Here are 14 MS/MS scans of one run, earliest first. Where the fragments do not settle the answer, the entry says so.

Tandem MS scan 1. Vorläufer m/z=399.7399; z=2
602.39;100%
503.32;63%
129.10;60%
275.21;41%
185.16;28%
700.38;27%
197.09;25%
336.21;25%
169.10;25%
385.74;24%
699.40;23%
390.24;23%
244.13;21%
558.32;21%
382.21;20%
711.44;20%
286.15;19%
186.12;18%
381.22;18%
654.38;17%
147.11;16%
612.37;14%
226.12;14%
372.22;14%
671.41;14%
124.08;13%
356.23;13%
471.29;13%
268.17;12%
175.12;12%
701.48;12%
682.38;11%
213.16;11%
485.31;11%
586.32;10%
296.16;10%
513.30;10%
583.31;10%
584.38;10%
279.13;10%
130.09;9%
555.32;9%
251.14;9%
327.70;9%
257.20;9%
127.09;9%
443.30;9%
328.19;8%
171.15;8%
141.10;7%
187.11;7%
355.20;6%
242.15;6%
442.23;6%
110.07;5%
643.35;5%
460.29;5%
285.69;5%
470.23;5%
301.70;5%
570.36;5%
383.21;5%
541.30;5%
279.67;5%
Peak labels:
mz,ion
187.11,y2+ +AP
355.20,y4+ +AP
612.37,b6+
169.10,y2-H2O+
584.38,a6+
Possible sequences:
* KTLTAPAP (30%)

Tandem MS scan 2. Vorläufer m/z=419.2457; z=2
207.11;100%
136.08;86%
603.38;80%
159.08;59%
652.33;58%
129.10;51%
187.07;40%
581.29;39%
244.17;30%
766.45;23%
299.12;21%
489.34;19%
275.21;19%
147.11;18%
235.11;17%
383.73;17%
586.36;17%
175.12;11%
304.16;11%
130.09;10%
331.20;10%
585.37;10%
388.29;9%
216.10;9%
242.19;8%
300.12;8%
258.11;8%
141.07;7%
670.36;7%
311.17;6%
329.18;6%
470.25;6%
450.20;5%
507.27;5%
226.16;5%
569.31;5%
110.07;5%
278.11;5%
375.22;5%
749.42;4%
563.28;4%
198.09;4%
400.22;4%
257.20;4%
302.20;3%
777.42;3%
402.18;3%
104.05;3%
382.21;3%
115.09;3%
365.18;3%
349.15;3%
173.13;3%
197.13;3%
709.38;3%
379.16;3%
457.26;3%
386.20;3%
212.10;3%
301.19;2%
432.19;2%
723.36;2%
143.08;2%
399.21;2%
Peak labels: no ion series assigned
Possible sequences: unassigned
Seems to contain ions of: DAAYSSPK (2+, m/z 419.70): y1+ 147.11, b2+ 187.07, y2+ 244.17, b3+ 258.11, y3+ 331.20, y5+ 581.29, y6+ 652.33, y7+ 723.36

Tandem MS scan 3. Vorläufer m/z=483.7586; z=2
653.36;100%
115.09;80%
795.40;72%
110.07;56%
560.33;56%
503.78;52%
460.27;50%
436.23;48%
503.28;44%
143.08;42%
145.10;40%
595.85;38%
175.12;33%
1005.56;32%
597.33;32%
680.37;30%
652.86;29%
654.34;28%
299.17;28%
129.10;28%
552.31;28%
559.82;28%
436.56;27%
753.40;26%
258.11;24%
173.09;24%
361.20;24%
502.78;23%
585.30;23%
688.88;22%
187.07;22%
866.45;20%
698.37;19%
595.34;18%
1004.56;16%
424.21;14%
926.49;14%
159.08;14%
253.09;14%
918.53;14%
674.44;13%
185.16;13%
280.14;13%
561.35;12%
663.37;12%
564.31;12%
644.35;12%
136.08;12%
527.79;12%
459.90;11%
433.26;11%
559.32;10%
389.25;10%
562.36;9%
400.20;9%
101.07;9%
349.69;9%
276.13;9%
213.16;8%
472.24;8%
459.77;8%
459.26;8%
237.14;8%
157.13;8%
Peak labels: no ion series assigned
Possible sequences: unassigned
Seems to contain ions of: AAHDKDLTHVWR (3+, m/z 483.58): b2+ 143.08, y1+ 175.12, b3+ 280.14, y2+ 361.20, y3+ 460.27, y4+ 597.33, y5+ 698.37, y7+ 926.49

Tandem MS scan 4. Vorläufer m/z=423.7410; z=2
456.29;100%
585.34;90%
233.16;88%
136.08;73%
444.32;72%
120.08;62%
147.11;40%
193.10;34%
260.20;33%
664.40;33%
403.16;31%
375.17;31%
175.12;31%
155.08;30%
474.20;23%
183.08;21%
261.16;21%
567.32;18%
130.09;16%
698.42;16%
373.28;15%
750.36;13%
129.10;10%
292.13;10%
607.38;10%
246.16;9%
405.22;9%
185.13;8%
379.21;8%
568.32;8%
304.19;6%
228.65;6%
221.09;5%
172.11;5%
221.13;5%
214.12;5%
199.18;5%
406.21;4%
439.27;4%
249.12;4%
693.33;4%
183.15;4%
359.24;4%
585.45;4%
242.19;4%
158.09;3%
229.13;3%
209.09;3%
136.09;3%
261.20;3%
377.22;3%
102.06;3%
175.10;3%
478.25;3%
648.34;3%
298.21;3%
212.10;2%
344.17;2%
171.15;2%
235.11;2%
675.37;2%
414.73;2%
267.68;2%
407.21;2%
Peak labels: no ion series assigned
Possible sequences: unidentified

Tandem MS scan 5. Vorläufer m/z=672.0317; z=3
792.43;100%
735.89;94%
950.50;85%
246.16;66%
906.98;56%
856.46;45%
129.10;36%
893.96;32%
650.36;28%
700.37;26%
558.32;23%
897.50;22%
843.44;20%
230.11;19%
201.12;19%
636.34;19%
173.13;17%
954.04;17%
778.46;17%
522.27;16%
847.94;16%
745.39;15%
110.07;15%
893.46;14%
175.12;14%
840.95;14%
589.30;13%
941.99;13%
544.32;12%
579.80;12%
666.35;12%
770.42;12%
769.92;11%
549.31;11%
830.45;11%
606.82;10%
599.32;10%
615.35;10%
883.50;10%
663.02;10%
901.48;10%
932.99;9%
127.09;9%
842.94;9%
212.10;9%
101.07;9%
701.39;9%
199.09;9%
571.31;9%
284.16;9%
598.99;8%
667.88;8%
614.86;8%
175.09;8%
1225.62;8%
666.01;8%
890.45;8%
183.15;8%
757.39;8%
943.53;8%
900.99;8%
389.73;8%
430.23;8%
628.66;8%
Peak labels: no ion series assigned
Possible sequences: unidentified

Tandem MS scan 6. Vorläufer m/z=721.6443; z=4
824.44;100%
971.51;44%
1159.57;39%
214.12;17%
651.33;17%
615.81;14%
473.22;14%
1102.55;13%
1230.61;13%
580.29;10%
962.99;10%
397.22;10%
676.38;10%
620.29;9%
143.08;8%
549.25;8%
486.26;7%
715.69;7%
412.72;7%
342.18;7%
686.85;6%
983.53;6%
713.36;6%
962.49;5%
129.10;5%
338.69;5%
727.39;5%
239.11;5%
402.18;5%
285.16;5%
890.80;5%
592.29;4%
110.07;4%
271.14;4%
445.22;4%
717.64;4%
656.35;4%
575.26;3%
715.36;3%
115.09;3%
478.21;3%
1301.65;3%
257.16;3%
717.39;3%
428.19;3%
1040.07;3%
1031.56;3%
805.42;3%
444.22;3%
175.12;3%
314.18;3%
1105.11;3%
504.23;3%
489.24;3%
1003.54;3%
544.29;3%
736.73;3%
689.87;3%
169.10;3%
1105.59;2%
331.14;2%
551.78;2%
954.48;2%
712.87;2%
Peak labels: no ion series assigned
Possible sequences: not identified
Seems to contain ions of: AAAAGMFPGGYFKR (2+, m/z 722.36): b2+ 143.08, y1+ 175.12, b3+ 214.12, b4+ 285.16, b5+ 342.18, b6+ 473.22, b7+ 620.29, y6+ 727.39, y7+ 824.44, y8+ 971.51, y9+ 1102.55, y10+ 1159.57, y11+ 1230.61, y12+ 1301.65

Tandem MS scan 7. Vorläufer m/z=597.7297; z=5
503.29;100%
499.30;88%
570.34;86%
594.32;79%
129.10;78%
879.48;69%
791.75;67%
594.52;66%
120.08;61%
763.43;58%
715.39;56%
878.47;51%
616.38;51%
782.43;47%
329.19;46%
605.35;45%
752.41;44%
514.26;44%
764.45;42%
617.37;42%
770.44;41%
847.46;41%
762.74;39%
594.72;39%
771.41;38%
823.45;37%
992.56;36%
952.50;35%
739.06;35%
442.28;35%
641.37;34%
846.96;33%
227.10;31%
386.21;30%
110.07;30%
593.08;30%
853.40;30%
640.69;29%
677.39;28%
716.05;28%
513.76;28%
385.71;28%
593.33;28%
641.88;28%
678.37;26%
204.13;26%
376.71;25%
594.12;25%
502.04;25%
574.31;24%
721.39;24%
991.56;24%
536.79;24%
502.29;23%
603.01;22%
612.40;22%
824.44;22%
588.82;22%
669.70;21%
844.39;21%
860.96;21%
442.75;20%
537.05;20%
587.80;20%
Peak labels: no ion series assigned
Possible sequences: unassigned

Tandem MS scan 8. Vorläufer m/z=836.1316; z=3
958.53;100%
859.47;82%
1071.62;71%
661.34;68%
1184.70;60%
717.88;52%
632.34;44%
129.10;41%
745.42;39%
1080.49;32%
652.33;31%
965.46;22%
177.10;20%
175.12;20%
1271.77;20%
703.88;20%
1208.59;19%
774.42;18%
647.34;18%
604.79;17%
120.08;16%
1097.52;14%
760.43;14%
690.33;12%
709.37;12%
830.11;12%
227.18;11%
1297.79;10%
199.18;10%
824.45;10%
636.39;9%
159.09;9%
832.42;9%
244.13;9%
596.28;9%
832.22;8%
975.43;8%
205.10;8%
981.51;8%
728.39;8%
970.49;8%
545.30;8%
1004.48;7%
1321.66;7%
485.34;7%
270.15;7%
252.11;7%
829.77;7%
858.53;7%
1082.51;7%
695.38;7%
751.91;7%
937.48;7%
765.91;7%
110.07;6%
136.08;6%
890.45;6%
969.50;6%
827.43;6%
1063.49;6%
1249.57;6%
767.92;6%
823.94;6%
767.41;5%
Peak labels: no ion series assigned
Possible sequences: no confident match

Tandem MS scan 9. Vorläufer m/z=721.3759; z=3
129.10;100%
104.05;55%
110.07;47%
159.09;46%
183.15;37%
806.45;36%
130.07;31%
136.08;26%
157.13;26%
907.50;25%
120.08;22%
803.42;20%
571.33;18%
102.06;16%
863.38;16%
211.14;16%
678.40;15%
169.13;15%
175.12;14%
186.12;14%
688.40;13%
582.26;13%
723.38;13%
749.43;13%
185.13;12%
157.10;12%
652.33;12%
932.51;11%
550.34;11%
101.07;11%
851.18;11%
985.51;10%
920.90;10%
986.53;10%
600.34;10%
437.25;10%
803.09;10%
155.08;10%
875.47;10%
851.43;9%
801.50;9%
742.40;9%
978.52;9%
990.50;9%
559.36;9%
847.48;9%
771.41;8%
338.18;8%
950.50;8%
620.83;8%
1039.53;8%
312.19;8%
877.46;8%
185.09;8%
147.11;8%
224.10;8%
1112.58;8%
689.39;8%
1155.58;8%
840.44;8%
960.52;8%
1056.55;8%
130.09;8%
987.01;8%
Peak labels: no ion series assigned
Possible sequences: unknown

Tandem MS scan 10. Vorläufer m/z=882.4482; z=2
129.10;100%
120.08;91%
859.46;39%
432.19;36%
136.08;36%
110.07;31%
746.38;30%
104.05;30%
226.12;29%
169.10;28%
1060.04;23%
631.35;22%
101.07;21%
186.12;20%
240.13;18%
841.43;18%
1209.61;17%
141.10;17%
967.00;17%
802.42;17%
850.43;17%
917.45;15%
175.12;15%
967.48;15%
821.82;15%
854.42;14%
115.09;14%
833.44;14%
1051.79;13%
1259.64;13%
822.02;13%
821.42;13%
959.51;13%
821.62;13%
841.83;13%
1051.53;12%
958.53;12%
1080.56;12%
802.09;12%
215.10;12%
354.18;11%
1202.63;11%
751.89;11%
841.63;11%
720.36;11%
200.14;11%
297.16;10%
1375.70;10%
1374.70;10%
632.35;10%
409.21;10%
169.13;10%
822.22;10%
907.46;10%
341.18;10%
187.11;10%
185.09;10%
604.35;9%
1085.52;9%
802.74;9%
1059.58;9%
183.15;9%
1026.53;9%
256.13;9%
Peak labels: no ion series assigned
Possible sequences: no peptide assigned

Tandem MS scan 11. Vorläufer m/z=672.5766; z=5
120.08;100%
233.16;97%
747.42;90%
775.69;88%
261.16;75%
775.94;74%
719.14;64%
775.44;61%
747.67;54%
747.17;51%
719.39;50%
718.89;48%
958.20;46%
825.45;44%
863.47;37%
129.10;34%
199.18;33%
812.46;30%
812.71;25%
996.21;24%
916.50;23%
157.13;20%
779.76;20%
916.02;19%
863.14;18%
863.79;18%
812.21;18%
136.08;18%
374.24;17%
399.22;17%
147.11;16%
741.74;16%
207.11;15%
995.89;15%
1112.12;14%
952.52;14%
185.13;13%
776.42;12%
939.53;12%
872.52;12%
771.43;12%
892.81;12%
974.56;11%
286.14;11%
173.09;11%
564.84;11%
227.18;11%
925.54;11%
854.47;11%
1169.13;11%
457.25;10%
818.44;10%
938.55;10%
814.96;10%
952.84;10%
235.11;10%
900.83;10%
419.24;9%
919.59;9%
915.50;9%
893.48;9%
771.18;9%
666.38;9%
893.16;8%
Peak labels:
mz,ion
147.11,y1+ +K
564.84,y9++
666.38,y16+++
1112.12,y18++ +PE
741.74,y18+++
1169.13,y19++ +N
779.76,y19+++
825.45,y20+++ +H
863.14,y21+++ +I
900.83,y22+++ +I
958.20,y24+++ +GD
995.89,y25+++ +I
261.16,b2+ +IF
374.24,b3+ +L
939.53,b24+++
129.10,y1-H2O+
207.11,y3-NH3++
233.16,a2+
286.14,IGD internal
399.22,LIGD internal
120.08,immonium F
863.47,y21+++ iso1
Possible sequences:
* IFLIGDIIHNPEVNRQLEEMGIRKLPWK (90%)
Formula: C154H248N42O40S | Calculated mass: 3357.8384 Da | Precursor mass error: +2.5 ppm | Matched intensity: 38% | Species: Akkermansia muciniphila

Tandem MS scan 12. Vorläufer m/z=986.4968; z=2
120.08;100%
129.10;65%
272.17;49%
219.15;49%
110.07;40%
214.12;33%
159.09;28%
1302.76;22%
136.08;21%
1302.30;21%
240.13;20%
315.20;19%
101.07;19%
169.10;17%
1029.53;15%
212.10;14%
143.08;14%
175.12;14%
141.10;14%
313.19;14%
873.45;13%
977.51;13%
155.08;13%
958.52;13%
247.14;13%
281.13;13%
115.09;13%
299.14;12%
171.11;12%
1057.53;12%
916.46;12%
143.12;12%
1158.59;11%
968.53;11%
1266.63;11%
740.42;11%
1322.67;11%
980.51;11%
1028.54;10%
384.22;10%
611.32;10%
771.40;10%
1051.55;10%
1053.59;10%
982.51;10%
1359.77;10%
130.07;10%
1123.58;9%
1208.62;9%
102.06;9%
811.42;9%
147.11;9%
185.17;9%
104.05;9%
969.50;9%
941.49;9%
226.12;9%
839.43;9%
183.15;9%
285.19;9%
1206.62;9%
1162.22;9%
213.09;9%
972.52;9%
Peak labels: no ion series assigned
Possible sequences: no peptide assigned

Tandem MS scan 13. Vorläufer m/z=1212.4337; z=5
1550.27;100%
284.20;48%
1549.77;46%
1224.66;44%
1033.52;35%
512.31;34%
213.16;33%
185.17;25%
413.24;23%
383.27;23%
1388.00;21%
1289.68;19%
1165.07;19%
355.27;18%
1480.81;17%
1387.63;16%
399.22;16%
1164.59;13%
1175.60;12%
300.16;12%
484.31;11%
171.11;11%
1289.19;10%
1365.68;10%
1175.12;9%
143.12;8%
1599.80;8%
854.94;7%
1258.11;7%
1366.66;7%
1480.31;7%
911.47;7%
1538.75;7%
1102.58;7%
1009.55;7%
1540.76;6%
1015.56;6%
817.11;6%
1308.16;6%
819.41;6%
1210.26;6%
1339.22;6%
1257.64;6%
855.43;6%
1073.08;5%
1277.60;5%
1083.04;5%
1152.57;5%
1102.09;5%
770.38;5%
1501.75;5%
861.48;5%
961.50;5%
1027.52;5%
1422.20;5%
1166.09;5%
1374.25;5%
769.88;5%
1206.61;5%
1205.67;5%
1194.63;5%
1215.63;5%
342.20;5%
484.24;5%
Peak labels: no ion series assigned
Possible sequences: unknown

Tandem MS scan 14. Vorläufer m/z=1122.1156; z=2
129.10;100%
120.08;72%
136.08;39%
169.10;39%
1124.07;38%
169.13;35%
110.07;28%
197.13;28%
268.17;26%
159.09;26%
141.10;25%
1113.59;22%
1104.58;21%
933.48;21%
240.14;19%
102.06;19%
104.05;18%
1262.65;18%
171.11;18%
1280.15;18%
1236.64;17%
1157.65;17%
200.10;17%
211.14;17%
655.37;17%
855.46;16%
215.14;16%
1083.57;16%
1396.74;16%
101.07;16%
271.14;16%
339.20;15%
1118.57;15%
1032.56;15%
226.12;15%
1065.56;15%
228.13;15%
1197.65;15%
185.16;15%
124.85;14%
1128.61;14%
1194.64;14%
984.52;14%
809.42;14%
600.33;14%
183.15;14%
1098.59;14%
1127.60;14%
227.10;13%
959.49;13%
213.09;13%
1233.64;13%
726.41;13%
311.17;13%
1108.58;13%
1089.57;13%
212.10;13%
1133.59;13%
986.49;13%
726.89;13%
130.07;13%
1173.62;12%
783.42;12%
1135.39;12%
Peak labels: no ion series assigned
Possible sequences: none found

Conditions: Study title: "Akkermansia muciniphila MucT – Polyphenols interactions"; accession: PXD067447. Species of origin: Akkermansia muciniphila ATCC BAA-835. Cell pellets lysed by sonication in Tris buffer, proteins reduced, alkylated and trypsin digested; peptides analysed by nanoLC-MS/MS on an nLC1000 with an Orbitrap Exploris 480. Sample conditions: strain: MucT (ATCC BAA-835); material: cells; medium: basal medium; treatment: vehicle control; time: 21 h. The digesting enzyme was trypsin. For these measurements the instrument was Orbitrap Exploris 480 and fragmentation was done by HCD.